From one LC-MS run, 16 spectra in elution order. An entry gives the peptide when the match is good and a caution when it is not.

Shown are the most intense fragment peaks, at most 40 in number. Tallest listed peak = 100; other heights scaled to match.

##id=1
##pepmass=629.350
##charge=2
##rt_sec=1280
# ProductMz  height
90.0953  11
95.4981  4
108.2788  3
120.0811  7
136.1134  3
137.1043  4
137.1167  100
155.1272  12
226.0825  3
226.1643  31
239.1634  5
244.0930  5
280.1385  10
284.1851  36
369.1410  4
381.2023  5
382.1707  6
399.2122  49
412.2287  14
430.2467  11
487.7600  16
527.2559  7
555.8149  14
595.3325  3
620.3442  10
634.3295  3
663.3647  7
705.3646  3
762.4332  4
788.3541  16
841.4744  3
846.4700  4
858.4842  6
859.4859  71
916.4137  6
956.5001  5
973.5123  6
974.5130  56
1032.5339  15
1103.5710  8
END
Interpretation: FK(+8.01)DPVK(+8.01)DGEAK(+8.01) [99%]
PTMs: a heavy SILAC label on K2, a heavy SILAC label on K6 and a heavy SILAC label on K11
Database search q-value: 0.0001
Identified fragments: imm F 120.0811, y1-H2O 137.1167, y1 155.1272, y2 226.1643, b2 284.1851, b3-H2O 381.2023, b3 399.2122, y4 412.2287, y8^2+ 430.2467, y9^2+ 487.7600, y5 527.2559, y10^2+ 555.8149, b5 595.3325, p-H2O^2+ 620.3442, PVK(+8.01)DGE internal 634.3295, y6 663.3647, y7 762.4332, y8-H2O 841.4744, b7 846.4700, y8 859.4859, y9-H2O 956.5001, y9 974.5130, b9 1032.5339, b10 1103.5710

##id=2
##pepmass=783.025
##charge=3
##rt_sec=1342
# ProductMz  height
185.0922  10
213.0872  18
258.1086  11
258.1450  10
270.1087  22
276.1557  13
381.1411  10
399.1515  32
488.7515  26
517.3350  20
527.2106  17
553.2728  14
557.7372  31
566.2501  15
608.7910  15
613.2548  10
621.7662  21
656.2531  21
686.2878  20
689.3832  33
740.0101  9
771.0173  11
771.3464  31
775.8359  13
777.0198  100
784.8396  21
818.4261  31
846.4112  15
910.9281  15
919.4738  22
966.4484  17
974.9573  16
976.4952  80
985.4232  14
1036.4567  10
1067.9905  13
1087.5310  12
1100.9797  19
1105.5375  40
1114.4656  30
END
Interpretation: (+26.02)-EGGEQEKSNEQEGTEGDKIEK [90%]
PTMs: an acetaldehyde adduct on the N-terminus
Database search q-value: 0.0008
Identified fragments: a2 185.0922, b2 213.0872, EQ internal 258.1086, y2-H2O 258.1450, b3 270.1087, y2 276.1557, b4-H2O 381.1411, b4 399.1515, y9^2+ 488.7515, y4 517.3350, b5 527.2106, y10^2+ 553.2728, b10^2+ 557.7372, y11-NH3^2+ 608.7910, b11-NH3^2+ 613.2548, b11^2+ 621.7662, b6 656.2531, b12^2+ 686.2878, y6 689.3832, p-H2O^3+ 777.0198, y7 818.4261, y15^2+ 846.4112, y16^2+ 910.9281, y8 919.4738, y17-NH3^2+ 966.4484, y17^2+ 974.9573, y9 976.4952, b9 985.4232, b19^2+ 1036.4567, y19^2+ 1067.9905, y10-H2O 1087.5310, b20^2+ 1100.9797, y10 1105.5375, b10 1114.4656

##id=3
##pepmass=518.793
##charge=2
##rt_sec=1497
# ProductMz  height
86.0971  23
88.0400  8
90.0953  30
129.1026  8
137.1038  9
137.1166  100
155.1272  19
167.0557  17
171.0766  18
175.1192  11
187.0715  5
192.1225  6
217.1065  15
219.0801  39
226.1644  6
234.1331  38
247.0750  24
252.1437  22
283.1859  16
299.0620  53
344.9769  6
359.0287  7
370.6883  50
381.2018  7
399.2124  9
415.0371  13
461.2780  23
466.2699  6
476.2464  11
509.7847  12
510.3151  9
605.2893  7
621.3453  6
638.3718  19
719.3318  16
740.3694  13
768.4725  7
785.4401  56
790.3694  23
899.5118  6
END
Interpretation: DK(+8.01)FQNIGAK(+8.01) [99%]
PTMs: a heavy SILAC label on K2 and a heavy SILAC label on K9
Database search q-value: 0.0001
Identified fragments: imm L/I 86.0971, a1 88.0400, y1-H2O 137.1166, y1 155.1272, y2 226.1644, b2-H2O 234.1331, b2 252.1437, y3 283.1859, b3-H2O 381.2018, b3 399.2124, y8^2+ 461.2780, p-H2O^2+ 509.7847, y5 510.3151, y6-NH3 621.3453, y6 638.3718, y7 785.4401

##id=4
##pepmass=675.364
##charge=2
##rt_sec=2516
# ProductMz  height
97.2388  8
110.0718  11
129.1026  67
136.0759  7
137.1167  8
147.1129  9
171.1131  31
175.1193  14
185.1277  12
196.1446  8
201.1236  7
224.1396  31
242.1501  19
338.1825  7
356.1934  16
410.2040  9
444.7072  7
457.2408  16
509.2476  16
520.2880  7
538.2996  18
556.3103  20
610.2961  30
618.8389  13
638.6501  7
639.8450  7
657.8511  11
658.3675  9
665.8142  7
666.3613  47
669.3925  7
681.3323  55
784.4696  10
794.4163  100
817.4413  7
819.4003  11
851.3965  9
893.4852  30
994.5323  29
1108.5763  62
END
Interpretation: (+42.01)-AKNTVIATGGYGR [90%]
PTMs: acetylation on the N-terminus
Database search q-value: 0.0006
Identified fragments: imm Y 136.0759, y1 175.1193, IA internal 185.1277, TV internal 201.1236, b2-H2O 224.1396, b2 242.1501, b3-H2O 338.1825, b3 356.1934, b4 457.2408, y5 509.2476, b5-H2O 538.2996, b5 556.3103, y6 610.2961, y12^2+ 618.8389, p-H2O^2+ 666.3613, b6 669.3925, y7 681.3323, y8 794.4163, y9 893.4852, y10 994.5323, y11 1108.5763

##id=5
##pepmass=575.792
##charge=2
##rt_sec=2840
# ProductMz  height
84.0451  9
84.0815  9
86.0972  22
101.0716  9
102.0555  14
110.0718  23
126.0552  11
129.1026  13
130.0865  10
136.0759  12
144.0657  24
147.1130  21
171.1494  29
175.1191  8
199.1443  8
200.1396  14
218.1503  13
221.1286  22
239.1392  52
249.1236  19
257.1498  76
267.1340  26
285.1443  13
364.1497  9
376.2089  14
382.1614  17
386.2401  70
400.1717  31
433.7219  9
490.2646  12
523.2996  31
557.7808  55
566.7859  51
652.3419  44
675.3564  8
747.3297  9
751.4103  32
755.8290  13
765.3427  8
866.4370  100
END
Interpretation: (+42.01)-ELDVEHPAAK [55%]
Identified fragments: imm E-H2O 84.0451, imm K-NH3 84.0815, imm L/I 86.0972, imm E 102.0555, imm H 110.0718, y1-H2O 129.1026, y1-NH3 130.0865, a1 144.0657, y1 147.1130, y2-H2O 200.1396, y2 218.1503, a2 257.1498, b2-H2O 267.1340, b2 285.1443, y7^2+ 376.2089, b3-H2O 382.1614, y4 386.2401, b3 400.1717, y8^2+ 433.7219, y9^2+ 490.2646, y5 523.2996, p-H2O^2+ 566.7859, y6 652.3419, b6-H2O 747.3297, y7 751.4103, b6 765.3427, y8 866.4370

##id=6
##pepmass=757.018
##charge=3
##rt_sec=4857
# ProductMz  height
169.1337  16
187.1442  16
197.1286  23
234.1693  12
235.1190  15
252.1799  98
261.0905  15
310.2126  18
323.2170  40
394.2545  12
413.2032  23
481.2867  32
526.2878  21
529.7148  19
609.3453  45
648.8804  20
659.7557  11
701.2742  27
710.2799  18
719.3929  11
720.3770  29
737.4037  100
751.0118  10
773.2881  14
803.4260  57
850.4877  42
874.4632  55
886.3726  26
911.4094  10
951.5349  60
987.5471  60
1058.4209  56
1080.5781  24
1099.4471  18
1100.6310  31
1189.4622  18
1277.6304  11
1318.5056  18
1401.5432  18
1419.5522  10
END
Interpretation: GSDM(+15.99)AHSALGDMETIQQSAAPK(+8.01) [99%]
PTMs: oxidation on M4 and a heavy SILAC label on K22
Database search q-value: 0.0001
Identified fragments: y2-H2O 234.1693, y2 252.1799, ME internal 261.0905, y3 323.2170, y4 394.2545, y5 481.2867, b11^2+ 529.7148, y6 609.3453, b13^2+ 659.7557, b14-H2O^2+ 701.2742, b14^2+ 710.2799, y7-H2O 719.3929, y7-NH3 720.3770, y7 737.4037, p-H2O^3+ 751.0118, b8 773.2881, y8 850.4877, b9 886.3726, y9 951.5349, b11 1058.4209, y10 1080.5781, b12 1189.4622, b13 1318.5056, b14-H2O 1401.5432, b14 1419.5522

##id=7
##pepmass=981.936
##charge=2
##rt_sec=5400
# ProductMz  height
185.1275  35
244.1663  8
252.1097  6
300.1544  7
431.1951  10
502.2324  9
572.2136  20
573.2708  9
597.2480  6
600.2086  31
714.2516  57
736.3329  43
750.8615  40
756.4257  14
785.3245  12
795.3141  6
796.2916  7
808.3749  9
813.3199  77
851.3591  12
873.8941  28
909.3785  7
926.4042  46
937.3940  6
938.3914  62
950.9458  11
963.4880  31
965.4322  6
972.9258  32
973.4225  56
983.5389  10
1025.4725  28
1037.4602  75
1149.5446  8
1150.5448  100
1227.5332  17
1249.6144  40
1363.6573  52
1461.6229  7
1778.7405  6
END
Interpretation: TDMDHNVIVSDYAAMDR(+10.01) [99%]
PTMs: a heavy SILAC label on R17
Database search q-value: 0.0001
Identified fragments: y1 185.1275, HN internal 252.1097, y2 300.1544, y3 431.1951, y4 502.2324, a5 572.2136, y5 573.2708, b5 600.2086, b6 714.2516, y6 736.3329, y13^2+ 750.8615, a7 785.3245, b7-H2O 795.3141, b7-NH3 796.2916, y14^2+ 808.3749, b7 813.3199, y7 851.3591, y15^2+ 873.8941, b8-NH3 909.3785, b8 926.4042, y8 938.3914, p-H2O^2+ 972.9258, p-NH3^2+ 973.4225, b9 1025.4725, y9 1037.4602, y10 1150.5448, b11 1227.5332, y11 1249.6144, y12 1363.6573, b13 1461.6229, b16 1778.7405

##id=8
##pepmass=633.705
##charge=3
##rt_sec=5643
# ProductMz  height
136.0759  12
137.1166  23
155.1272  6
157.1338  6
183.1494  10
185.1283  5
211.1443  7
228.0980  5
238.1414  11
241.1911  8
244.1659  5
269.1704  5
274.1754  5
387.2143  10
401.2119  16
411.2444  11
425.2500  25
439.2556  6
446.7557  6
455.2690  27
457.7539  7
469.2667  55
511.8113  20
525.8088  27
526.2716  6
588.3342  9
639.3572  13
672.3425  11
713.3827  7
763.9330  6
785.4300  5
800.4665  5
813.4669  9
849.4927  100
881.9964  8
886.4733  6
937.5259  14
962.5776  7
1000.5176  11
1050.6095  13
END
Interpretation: K(+8.01)HVLQWHIPIIDAANK(+8.01) [99%]
PTMs: a heavy SILAC label on K1 and a heavy SILAC label on K16
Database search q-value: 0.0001
Identified fragments: y1-H2O 137.1166, y1 155.1272, IP-CO internal 183.1494, IP internal 211.1443, y2 269.1704, b2 274.1754, y4 411.2444, y8^2+ 425.2500, PIID internal 439.2556, b7^2+ 469.2667, b8^2+ 525.8088, y5 526.2716, y15^3+ 588.3342, y6 639.3572, y13^2+ 763.9330, b6 800.4665, y14^2+ 813.4669, y8 849.4927, y15^2+ 881.9964, b7 937.5259, y9 962.5776, b8 1050.6095

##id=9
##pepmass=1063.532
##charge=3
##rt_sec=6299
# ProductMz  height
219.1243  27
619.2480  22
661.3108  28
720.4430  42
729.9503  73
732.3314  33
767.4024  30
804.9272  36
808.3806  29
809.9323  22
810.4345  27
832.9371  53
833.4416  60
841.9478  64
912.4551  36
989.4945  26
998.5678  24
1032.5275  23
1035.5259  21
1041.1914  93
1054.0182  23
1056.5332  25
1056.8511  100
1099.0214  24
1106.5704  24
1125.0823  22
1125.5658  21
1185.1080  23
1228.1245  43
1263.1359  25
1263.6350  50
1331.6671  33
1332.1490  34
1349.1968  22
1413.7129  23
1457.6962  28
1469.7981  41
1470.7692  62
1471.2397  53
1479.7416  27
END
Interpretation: GYGFVHFETEEAANTSIDKVNGM(+15.99)LLNGKK at M+3 [60%]
Identified fragments: b6 661.3108, b7 808.3806, p-CH4SO^3+ 1041.1914, p-H2O^3+ 1056.5332, p-NH3^3+ 1056.8511, y21^2+ 1125.0823, y23^2+ 1263.1359, y23^2+ isotope 1263.6350, y24^2+ 1331.6671

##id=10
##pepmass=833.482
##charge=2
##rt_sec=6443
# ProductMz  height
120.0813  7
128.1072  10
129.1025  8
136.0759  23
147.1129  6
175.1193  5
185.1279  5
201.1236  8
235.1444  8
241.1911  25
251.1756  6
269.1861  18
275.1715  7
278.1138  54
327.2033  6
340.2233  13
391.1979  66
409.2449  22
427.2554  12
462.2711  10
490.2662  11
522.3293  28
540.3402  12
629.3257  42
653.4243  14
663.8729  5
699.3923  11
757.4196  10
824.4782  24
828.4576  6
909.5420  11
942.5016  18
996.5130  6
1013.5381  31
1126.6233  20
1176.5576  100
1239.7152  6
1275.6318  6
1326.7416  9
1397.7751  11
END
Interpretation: (+42.01)-LIASLLANAKPQEQK [85%]
PTMs: acetylation on the N-terminus
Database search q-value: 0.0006
Identified fragments: a1 128.1072, y1-H2O 129.1025, y1 147.1129, IA internal 185.1279, SL internal 201.1236, a2 241.1911, b2-H2O 251.1756, b2 269.1861, y2 275.1715, b3 340.2233, b4-H2O 409.2449, b4 427.2554, b5-H2O 522.3293, b5 540.3402, y5 629.3257, b6 653.4243, y12^2+ 663.8729, y13^2+ 699.3923, y6 757.4196, p-H2O^2+ 824.4782, y7 828.4576, b9 909.5420, y8 942.5016, y9-NH3 996.5130, y9 1013.5381, y10 1126.6233, y11 1239.7152, y12 1326.7416, y13 1397.7751

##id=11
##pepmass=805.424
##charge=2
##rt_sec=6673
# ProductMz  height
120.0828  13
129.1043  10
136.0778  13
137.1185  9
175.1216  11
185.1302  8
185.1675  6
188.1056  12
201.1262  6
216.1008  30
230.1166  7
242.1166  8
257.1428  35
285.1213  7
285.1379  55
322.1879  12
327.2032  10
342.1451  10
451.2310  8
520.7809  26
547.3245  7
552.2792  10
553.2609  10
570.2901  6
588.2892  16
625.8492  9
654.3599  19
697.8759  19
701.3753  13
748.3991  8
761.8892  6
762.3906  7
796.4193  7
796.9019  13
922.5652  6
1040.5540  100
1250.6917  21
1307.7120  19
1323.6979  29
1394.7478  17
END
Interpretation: NTSGPLPEIIHQ(+0.98)FR [99%]
PTMs: deamidation on Q12
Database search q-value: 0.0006
Identified fragments: imm F 120.0828, y1 175.1216, a2 188.1056, b2 216.1008, b3-H2O 285.1213, y2 322.1879, b4-H2O 342.1451, y3 451.2310, y8^2+ 520.7809, b6-H2O 552.2792, b6-NH3 553.2609, b6 570.2901, y4 588.2892, y10^2+ 625.8492, y11^2+ 654.3599, y12^2+ 697.8759, y5 701.3753, y13^2+ 748.3991, p-H2O^2+ 796.4193, p-NH3^2+ 796.9019, y8 1040.5540, y10 1250.6917, y11 1307.7120, y12 1394.7478

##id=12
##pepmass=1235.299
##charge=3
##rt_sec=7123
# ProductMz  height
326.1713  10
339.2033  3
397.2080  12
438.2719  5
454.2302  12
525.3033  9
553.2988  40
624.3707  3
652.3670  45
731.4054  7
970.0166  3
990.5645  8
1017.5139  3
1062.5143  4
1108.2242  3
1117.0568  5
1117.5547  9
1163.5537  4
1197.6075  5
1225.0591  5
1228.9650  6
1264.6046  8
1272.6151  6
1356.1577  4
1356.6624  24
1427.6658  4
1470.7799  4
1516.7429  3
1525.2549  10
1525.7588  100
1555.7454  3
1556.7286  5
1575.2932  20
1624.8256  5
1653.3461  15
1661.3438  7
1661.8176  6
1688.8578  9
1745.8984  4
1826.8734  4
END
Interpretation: LPATPDELKQEEREEPQLEPSQAQSEVIAEALK at M+1 [25%]
Identified fragments: b19^2+ 1117.0568, b19^2+ isotope 1117.5547, p-H2O^3+ 1228.9650, b22-NH3^2+ 1264.6046, y14 1470.7799

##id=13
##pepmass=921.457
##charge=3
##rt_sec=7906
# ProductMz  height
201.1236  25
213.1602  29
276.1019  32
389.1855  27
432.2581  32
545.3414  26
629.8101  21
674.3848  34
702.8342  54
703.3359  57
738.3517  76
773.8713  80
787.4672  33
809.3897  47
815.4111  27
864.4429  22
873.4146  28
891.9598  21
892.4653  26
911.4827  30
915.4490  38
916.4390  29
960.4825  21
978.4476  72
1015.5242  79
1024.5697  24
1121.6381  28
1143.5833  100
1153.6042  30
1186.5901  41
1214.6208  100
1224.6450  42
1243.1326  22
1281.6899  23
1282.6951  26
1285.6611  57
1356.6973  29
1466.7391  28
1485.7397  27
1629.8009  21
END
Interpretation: M(+15.99)QLSEHVHPSLEAAAQC(+125.05)IELSVAR at M+2 [99%]
PTMs: oxidation on M1 and N-ethylmaleimide on C17
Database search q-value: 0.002
Identified fragments: LS internal 201.1236, b2 276.1019, b3 389.1855, y4 432.2581, y5 545.3414, y6 674.3848, b12^2+ 702.8342, b12^2+ isotope 703.3359, b13^2+ 738.3517, b14^2+ 773.8713, y7 787.4672, b15^2+ 809.3897, b16^2+ 873.4146, y16^2+ 891.9598, y16^2+ isotope 892.4653, y17^2+ 960.4825, b8 978.4476, y8 1015.5242, y9 1143.5833, y21^2+ 1186.5901, y10 1214.6208, y22^2+ 1243.1326, y11 1285.6611, y12 1356.6973, y13 1485.7397

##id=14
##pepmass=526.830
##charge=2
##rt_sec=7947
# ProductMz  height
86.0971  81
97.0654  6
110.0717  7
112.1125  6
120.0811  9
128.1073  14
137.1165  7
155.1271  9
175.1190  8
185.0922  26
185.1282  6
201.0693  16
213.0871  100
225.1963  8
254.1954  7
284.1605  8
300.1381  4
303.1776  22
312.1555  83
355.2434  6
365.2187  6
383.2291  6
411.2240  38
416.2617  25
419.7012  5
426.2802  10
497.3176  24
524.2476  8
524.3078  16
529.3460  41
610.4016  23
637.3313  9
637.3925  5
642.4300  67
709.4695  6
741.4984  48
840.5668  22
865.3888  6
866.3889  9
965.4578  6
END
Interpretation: (+26.02)-ADVVLLLGAR [90%]
PTMs: an acetaldehyde adduct on the N-terminus
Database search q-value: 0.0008
Identified fragments: imm L/I 86.0971, y1 175.1190, a2 185.0922, b2 213.0871, a3 284.1605, y3 303.1776, b3 312.1555, a4 383.2291, b4 411.2240, y4 416.2617, b5 524.3078, y5 529.3460, b6 637.3925, y6 642.4300, y7 741.4984, y8 840.5668

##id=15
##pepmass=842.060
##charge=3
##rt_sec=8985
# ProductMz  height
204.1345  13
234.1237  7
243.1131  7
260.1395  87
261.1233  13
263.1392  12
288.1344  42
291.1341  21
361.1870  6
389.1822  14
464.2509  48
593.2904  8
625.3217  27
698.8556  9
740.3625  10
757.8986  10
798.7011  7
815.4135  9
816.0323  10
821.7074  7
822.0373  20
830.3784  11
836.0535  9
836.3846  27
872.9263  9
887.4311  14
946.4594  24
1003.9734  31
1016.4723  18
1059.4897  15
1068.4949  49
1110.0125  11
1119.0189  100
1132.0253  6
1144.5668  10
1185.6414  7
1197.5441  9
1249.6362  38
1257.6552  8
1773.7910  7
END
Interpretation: (+26.02)-NFTEDFDDEKLKEFFEPYGK [85%]
PTMs: an acetaldehyde adduct on the N-terminus
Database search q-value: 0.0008
Identified fragments: y2 204.1345, a2 260.1395, PY internal 261.1233, b2 288.1344, a3 361.1870, b3 389.1822, y4 464.2509, y5 593.2904, y6 740.3625, y12^2+ 757.8986, y13^2+ 815.4135, p-H2O^3+ 836.0535, p-NH3^3+ 836.3846, y14^2+ 872.9263, y7 887.4311, y15^2+ 946.4594, y16^2+ 1003.9734, y8 1016.4723, y17-H2O^2+ 1059.4897, y17^2+ 1068.4949, y18-H2O^2+ 1110.0125, y18^2+ 1119.0189, y9 1144.5668, y10 1257.6552

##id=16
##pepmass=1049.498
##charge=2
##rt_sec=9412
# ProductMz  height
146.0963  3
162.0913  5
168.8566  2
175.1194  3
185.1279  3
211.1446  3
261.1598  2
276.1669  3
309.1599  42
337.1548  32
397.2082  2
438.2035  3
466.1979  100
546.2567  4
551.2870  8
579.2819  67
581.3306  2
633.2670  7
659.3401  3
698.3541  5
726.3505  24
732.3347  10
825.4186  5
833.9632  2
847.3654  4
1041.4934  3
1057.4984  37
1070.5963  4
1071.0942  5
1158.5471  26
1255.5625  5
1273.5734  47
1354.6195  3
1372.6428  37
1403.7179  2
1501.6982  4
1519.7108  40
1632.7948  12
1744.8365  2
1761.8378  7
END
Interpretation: (+26.02)-FYEIFVDTPLDVC(+125.05)ETR [90%]
PTMs: an acetaldehyde adduct on the N-terminus and N-ethylmaleimide on C13
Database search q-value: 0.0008
Identified fragments: a1 146.0963, y1 175.1194, PL internal 211.1446, IF internal 261.1598, y2 276.1669, a2 309.1599, b2 337.1548, a3 438.2035, b3 466.1979, a4 551.2870, b4 579.2819, y4 633.2670, a5 698.3541, b5 726.3505, y5 732.3347, b6 825.4186, y6 847.3654, b8 1041.4934, y8 1057.4984, y9 1158.5471, y10-H2O 1255.5625, y10 1273.5734, y11 1372.6428, y12-H2O 1501.6982, y12 1519.7108, y13 1632.7948, y14 1761.8378

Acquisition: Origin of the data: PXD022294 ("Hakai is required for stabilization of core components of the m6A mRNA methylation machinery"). Material from Drosophila melanogaster was analysed. Experimental condition: strain: S2R+; material: cells; silac mix: Hakai knockdown (heavy) vs lacZ control knockdown (light), forward. The protease here was trypsin. MS/MS on Q Exactive Plus, fragmentation by HCD.